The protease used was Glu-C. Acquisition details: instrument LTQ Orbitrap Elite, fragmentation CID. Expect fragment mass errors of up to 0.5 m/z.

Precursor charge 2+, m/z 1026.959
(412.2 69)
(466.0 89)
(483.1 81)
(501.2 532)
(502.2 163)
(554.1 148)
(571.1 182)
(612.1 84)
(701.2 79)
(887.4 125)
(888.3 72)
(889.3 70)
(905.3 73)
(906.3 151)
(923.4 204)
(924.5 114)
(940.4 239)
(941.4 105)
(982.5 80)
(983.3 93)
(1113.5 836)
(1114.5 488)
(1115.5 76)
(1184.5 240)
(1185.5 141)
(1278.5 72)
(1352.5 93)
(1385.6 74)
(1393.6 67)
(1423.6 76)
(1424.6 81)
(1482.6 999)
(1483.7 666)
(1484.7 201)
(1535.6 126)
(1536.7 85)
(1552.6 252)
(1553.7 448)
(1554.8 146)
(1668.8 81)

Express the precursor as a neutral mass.
2051.903 Da [(m/z − 1.00728) × 2].

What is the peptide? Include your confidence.
GAQENAPSNAPEGEAEPKADA (prob. 99%)

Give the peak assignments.
- 1482.6: y15+
- 1113.5: y11+
- 1483.7: y15+ M+1
- 501.2: y5+
- 1114.5: y11+ M+1
- 1553.7: y16+
- 1552.6: b16+
- 1184.5: y12+
- 940.4: b10+
- 923.4: b10-NH3+
- 571.1: b6+
- 502.2: y5+ M+1
- 554.1: b6-NH3+
- 1554.8: y16+ M+1
- 1185.5: y12+ M+1
- 1535.6: b16-NH3+
- 887.4: y9+
- 924.5: b10-NH3+ M+1
- 941.4: b10+ M+1
- 1352.5: b14+
- 1424.6: b15+ M+1
- 483.1: b5-NH3+
- 982.5: b20++
- 701.2: y7+
- 1423.6: b15+
- 1385.6: y14+
- 888.3: y9+ M+1

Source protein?
Checkpoint signal transducer rad24 (rad24, P42656), residues 250 to 270.

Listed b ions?
b6, b10, b14, b15, b16 and b20.

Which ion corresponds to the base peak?
The ion at m/z 1482.6 is y15+, corresponding to the last 15 residues (PSNAPEGEAEPKADA), charge 1+.

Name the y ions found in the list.
y5, y7, y9, y11, y12, y14, y15 and y16.